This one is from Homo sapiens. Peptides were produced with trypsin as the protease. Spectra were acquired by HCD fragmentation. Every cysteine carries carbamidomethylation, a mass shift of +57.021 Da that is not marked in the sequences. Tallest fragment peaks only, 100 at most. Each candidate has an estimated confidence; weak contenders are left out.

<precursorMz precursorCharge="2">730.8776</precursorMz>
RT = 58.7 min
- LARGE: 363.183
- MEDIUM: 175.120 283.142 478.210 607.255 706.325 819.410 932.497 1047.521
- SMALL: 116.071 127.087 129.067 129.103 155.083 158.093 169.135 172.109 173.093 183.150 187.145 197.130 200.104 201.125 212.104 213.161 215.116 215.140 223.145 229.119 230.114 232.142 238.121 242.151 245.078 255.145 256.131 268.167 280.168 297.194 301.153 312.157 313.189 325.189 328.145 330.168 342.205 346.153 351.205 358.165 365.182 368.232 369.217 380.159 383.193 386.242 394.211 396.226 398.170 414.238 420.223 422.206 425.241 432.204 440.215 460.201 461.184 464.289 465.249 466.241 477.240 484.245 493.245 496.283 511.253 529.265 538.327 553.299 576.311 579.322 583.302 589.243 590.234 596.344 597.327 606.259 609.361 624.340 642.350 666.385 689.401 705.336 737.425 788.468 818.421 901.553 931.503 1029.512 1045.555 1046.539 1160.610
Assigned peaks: 129.067 b2 | 155.083 internal-AT-H2O | 158.093 y1-NH3 | 172.109 a3 | 173.093 internal-AT | 175.120 y1 | 187.145 internal-TL-CO | 197.130 internal-TL-H2O | 200.104 b3 | 201.125 internal-LD-CO | 212.104 internal-GAT-H2O | 213.161 internal-LV | 215.116 y2-NH3 | 215.140 internal-TL | 229.119 internal-LD | 230.114 internal-GAT | 232.142 y2 | 245.078 internal-EN[Deamidated] | 283.142 b4-H2O | 301.153 b4 | 312.157 internal-TLD-H2O | 330.168 internal-TLD | 342.205 internal-LDL | 346.153 y3-NH3 | 363.183 y3 | 386.242 a5 | 396.226 b5-H2O | 414.238 b5 | 460.201 y4-H2O | 461.184 y4-NH3 | 478.210 y4 | 511.253 b6-H2O | 529.265 b6 | 589.243 y5-H2O | 590.234 y5-NH3 | 607.255 y5 | 624.340 b7-H2O | 642.350 b7 | 706.325 y6 | 737.425 b8-H2O | 819.410 y7 | 932.497 y8 | 1029.512 y9-H2O | 1047.521 y9 | 1160.610 y10
Candidates: {"AGATLDLLVEN[Deamidated]MGR": "99%"}
PTMs: deamidation on N11 | Theoretical neutral mass: 1459.7341 Da | Source protein: Beta-galactosidase (GLB1, P16278) | Position in protein: 469-482 | Observed mass: 1459.741 Da